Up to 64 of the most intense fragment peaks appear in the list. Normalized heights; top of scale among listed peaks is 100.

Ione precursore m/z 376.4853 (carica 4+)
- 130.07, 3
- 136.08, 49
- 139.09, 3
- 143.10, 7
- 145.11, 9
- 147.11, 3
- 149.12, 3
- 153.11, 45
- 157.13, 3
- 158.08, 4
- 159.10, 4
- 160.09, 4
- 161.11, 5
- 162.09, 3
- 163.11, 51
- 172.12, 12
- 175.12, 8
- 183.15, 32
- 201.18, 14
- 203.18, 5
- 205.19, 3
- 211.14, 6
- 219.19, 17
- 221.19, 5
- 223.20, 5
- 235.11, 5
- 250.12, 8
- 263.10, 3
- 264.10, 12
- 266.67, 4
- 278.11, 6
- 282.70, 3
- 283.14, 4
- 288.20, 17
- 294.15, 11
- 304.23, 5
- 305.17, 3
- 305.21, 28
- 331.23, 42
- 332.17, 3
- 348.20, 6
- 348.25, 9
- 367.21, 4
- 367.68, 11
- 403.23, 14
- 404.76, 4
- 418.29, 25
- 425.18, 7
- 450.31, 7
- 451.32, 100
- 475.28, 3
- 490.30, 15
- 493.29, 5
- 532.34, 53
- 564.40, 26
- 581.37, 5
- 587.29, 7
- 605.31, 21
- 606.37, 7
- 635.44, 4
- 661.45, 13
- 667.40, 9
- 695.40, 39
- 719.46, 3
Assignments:
imm. Y	136.08
int. PI-CO	183.15
int. PI	211.14
int. NY-CO	250.12
int. NY	278.11
y2++	282.70
cleaved tag	305.21
y3++	331.23
y4++	404.76
b1+	418.29
int. NYF	425.18
y1+	451.32
b2+	532.34
y2+	564.40
y3+	661.45
a3+	667.40
b3+	695.40
Proposed peptide: (itraq8)-INYFPIK(itraq8) [high]
Mods: an iTRAQ 8-plex tag on the N-terminus and an iTRAQ 8-plex tag on K7
Chemical formula: C59[13C]14H115N15[15N]2O16
Calculated monoisotopic mass: 1501.9118 Da
Mass error: +0.2 ppm
Share of listed intensity explained: 53%
Bonds covered: 6 of 6
Order taken from the database: none

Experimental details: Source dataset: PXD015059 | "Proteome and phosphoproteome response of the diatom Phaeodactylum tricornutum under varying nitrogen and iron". Material from Phaeodactylum tricornutum was analysed. The proteins were cleaved with trypsin. Spectra from LTQ Orbitrap Velos.